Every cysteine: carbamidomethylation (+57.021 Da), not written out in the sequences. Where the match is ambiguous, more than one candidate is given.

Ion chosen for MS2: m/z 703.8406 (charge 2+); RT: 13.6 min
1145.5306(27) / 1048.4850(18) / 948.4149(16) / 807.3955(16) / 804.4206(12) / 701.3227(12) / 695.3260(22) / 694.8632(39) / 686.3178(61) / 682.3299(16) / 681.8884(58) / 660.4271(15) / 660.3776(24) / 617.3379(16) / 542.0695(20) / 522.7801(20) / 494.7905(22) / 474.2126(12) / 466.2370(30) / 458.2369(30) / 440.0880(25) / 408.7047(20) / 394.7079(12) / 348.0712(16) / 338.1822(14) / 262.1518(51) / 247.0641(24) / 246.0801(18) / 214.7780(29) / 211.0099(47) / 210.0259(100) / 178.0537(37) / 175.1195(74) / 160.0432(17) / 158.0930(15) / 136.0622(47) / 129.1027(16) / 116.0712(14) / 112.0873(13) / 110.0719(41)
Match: MARDETAQLESR (fairly high, 90%)
PTMs: none
Monoisotopic mass: 1405.6620 Da
Backbone bonds with an ion: 5 of 11
Taxon: Candidatus Nitrospira
Observed mass: 1405.667 Da
Order not shown by the fragments: M1-R3, T6-E10
Matched peaks:
- y1, 175.12
- y2, 262.15
- y8-H2O^2+, 458.24
- b10, 1145.53
- precursor-NH3^2+, 695.33
- y9, 1048.49
- y1-NH3, 158.09
- imm R-NH3, 112.09
- y7, 804.42
- b4, 474.21

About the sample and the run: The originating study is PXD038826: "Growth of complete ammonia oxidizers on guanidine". organism=Candidatus Nitrospira inopinata. Proteomics of the comammox bacterium Nitrospira inopinata grown on guanidine or ammonium as sole substrate. The design compares protein expression between the two substrate treatments, with replicate cultures. Enzyme used for proteolysis: trypsin. Recorded with HCD fragmentation (instrument: Q Exactive HF).